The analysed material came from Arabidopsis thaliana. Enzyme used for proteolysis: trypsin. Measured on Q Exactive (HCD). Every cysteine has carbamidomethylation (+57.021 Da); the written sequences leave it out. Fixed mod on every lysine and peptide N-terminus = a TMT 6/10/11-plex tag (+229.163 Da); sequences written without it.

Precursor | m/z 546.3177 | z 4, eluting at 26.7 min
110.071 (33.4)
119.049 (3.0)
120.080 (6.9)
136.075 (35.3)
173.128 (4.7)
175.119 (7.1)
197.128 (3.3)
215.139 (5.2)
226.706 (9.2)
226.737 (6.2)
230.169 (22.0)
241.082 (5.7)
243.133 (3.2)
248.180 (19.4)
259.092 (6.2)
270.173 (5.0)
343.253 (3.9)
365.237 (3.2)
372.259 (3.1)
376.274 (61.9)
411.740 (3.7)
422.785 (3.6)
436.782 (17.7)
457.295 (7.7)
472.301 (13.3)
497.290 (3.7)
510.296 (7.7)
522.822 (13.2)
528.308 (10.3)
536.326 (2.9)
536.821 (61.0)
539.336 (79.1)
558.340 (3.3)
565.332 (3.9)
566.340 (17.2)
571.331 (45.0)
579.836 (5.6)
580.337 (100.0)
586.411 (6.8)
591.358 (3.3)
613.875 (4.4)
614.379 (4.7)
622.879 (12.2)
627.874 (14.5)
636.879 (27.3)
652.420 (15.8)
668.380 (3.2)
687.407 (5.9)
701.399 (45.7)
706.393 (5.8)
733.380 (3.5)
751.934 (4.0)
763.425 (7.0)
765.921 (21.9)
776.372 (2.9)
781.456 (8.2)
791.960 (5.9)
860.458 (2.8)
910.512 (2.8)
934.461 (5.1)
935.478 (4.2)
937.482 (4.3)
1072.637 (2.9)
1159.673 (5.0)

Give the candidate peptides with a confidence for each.
KGVEAESIEELYK
ID confidence: 99%
Runners-up: none

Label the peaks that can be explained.
mz,ion
580.337,b7++
539.336,y2
376.274,y1
536.821,b6++
701.399,b9++
571.331,b7-H2O++
136.075,Y immonium
636.879,b8++
230.169,intact tag
765.921,b10++
436.782,b4++
652.420,y3
627.874,b8-H2O++
472.301,b5++
528.308,b6-NH3++
781.456,y4
259.092,int(EE)
241.082,int(EE-H2O)
215.139,int(IE-CO)
1159.673,b7
270.173,y2++
243.133,int(IE)
372.259,b3++
1072.637,b6
910.512,y5